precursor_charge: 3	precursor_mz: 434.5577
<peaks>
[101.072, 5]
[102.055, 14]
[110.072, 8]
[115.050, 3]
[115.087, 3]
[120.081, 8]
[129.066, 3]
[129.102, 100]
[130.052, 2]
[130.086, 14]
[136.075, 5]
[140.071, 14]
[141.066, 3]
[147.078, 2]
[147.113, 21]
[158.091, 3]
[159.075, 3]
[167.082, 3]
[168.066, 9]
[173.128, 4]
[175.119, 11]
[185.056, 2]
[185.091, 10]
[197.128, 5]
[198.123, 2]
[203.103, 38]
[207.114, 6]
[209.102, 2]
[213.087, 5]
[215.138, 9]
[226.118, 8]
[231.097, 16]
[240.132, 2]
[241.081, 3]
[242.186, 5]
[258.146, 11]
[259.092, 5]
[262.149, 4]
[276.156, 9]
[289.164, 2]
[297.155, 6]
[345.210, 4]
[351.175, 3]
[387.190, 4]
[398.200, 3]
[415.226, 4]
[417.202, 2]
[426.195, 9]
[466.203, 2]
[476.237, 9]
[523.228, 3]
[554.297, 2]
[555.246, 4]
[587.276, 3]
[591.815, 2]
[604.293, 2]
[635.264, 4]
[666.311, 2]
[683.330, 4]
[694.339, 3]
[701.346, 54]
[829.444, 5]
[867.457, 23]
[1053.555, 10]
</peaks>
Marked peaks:
mz,ion
147.11,y1 +K
276.16,y2 +E
203.10,y3 2+ +E
476.24,y4 +A
604.29,y5 +Q
701.35,y6 +P
351.18,y6 2+
829.44,y7 +K
415.23,y7 2+
231.10,b2 +TE
129.10,y1-H2O
130.09,y1-NH3
258.15,y2-H2O
387.19,y3-H2O
683.33,y6-H2O
1053.56,y9-H2O
213.09,b2-H2O
297.16,internal PQA
426.20,internal PQAE
101.07,immonium Q
102.06,immonium E
Possible identities:
1) TEELKPQAEEK, 99%
Modifications: none | Precursor mass error: +0.2 ppm | Cleavages seen: 8 of 10 | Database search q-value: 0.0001 | From protein: G3BP stress granule assembly factor 2 (G3bp2, A0ABK0L449) | Residues: 223-233 | Organism: Rattus norvegicus | Neutral mass: 1300.651 Da | Stretches of unproven order: T1-E2, E3-L4

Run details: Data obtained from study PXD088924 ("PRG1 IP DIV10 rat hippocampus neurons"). Taxon: Rattus norvegicus. The sample: material: primary hippocampal neurons, immunoprecipitate; time: 10 days in vitro. Peptides were generated by digestion with trypsin. Instrument used: Q Exactive HF-X. Multiply charged fragments may be listed at their singly charged m/z, since the data were charge-deconvoluted.